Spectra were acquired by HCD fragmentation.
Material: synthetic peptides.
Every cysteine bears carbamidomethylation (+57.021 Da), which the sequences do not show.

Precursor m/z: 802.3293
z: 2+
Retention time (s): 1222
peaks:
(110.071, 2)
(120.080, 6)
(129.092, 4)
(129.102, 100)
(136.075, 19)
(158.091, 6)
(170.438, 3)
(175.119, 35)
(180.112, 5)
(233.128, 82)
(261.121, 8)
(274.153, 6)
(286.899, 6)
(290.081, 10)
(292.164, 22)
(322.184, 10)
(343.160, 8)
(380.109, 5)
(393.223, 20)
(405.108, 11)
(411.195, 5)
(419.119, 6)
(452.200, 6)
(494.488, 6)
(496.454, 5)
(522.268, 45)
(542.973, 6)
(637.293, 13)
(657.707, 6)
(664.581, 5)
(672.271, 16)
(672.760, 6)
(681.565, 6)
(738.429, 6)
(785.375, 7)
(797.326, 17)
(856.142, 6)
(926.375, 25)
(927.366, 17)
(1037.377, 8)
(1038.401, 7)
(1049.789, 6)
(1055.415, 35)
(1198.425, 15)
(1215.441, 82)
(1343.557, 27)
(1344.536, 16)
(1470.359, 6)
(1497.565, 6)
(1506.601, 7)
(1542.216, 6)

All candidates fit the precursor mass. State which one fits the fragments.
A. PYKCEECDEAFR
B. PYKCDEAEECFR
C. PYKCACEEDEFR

PYKCEECDEAFR, labeled A. How many b and y ions match? 12 for A, 8 for B and 9 for C.

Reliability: 0.99
Annotation: 120.080 imm F | 136.075 imm Y | 158.091 y_1-NH3 | 175.119 y_1 | 233.128 a_2 | 261.121 b_2 | 290.081 int CE | 292.164 int YK | 322.184 y_2 | 393.223 y_3 | 405.108 int ECD | 452.200 int YKC | 522.268 y_4 | 637.293 y_5 | 672.271 y_10++ | 797.326 y_6 | 926.375 y_7 | 1055.415 y_8 | 1198.425 y_9-NH3 | 1215.441 y_9 | 1506.601 y_11